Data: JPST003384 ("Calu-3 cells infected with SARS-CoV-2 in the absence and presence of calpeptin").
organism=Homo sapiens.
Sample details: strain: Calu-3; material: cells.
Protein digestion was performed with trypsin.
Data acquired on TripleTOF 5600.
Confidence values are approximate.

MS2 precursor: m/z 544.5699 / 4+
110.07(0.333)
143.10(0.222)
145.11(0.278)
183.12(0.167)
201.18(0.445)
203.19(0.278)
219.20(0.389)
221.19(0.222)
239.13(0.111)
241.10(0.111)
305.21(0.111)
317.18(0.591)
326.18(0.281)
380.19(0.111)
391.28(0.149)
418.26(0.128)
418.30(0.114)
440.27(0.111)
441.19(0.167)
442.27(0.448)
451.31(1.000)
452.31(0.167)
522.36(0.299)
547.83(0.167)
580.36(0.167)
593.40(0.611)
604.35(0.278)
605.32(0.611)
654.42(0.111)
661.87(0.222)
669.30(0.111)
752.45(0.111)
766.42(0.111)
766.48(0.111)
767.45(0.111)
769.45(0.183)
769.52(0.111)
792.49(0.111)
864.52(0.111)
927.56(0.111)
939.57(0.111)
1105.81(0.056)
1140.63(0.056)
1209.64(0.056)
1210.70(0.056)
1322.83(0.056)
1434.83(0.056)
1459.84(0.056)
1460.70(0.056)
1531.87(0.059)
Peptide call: [iTRAQ8plex]-HLVDPIDDLFLAAK[iTRAQ8plex]
Confidence in the match: almost certain
Chemical formula: C87[13C]14H163N23[15N]2O27; Monoisotopic mass: 2174.2561 Da; Matched intensity: 39%; Protein: D-glutamate cyclase, mitochondrial (DGLUCY, Q7Z3D6); Protein positions: 455-468; Precursor neutral mass: 2174.250 Da
Peak annotations:
110.07(0.333) = Imm-H
143.10(0.222) = none
145.11(0.278) = none
183.12(0.167) = none
201.18(0.445) = none
203.19(0.278) = none
219.20(0.389) = none
221.19(0.222) = none
239.13(0.111) = none
241.10(0.111) = none
305.21(0.111) = tag ion
317.18(0.591) = none
326.18(0.281) = none
380.19(0.111) = none
391.28(0.149) = none
418.26(0.128) = none
418.30(0.114) = none
440.27(0.111) = none
441.19(0.167) = none
442.27(0.448) = b1+
451.31(1.000) = y1+
452.31(0.167) = none
522.36(0.299) = y2+
547.83(0.167) = none
580.36(0.167) = none
593.40(0.611) = y3+
604.35(0.278) = none
605.32(0.611) = b8++
654.42(0.111) = b3+
661.87(0.222) = b9++
669.30(0.111) = none
752.45(0.111) = none
766.42(0.111) = none
766.48(0.111) = none
767.45(0.111) = none
769.45(0.183) = b4+
769.52(0.111) = none
792.49(0.111) = none
864.52(0.111) = none
927.56(0.111) = none
939.57(0.111) = none
1105.81(0.056) = none
1140.63(0.056) = none
1209.64(0.056) = b8+
1210.70(0.056) = none
1322.83(0.056) = none
1434.83(0.056) = none
1459.84(0.056) = none
1460.70(0.056) = none
1531.87(0.059) = none